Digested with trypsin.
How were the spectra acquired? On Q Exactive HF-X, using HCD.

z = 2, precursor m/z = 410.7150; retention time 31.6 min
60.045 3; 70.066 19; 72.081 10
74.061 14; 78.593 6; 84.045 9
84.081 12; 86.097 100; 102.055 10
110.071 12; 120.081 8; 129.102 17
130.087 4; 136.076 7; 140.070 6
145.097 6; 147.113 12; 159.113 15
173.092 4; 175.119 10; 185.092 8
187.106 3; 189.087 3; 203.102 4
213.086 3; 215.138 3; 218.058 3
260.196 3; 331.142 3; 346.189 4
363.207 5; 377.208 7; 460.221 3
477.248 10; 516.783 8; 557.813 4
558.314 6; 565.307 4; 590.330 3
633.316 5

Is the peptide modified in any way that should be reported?
No, none to report.

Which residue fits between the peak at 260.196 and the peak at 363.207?
Delta = 103.011; match: cysteine (C) (residue mass 103.009).

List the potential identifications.
ETINCLK
Confidence: confident

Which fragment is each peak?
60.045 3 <unassigned>; 70.066 19 <unassigned>; 72.081 10 <unassigned>
74.061 14 <T immonium>; 78.593 6 <unassigned>; 84.045 9 <E-H2O immonium>
84.081 12 <K-NH3 immonium>; 86.097 100 <L/I immonium>; 102.055 10 <a1>
110.071 12 <unassigned>; 120.081 8 <unassigned>; 129.102 17 <y1-H2O>
130.087 4 <y1-NH3>; 136.076 7 <unassigned>; 140.070 6 <unassigned>
145.097 6 <unassigned>; 147.113 12 <y1>; 159.113 15 <unassigned>
173.092 4 <unassigned>; 175.119 10 <unassigned>; 185.092 8 <unassigned>
187.106 3 <unassigned>; 189.087 3 <unassigned>; 203.102 4 <a2>
213.086 3 <b2-H2O>; 215.138 3 <TI internal>; 218.058 3 <NC internal>
260.196 3 <y2>; 331.142 3 <INC internal>; 346.189 4 <y6(2+)>
363.207 5 <y3>; 377.208 7 <unassigned>; 460.221 3 <y4-NH3>
477.248 10 <y4>; 516.783 8 <unassigned>; 557.813 4 <unassigned>
558.314 6 <unassigned>; 565.307 4 <unassigned>; 590.330 3 <y5>
633.316 5 <unassigned>

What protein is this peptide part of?
YEATS domain-containing protein 4 (YEATS4, O95619), residues 206 to 212.

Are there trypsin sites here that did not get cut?
None.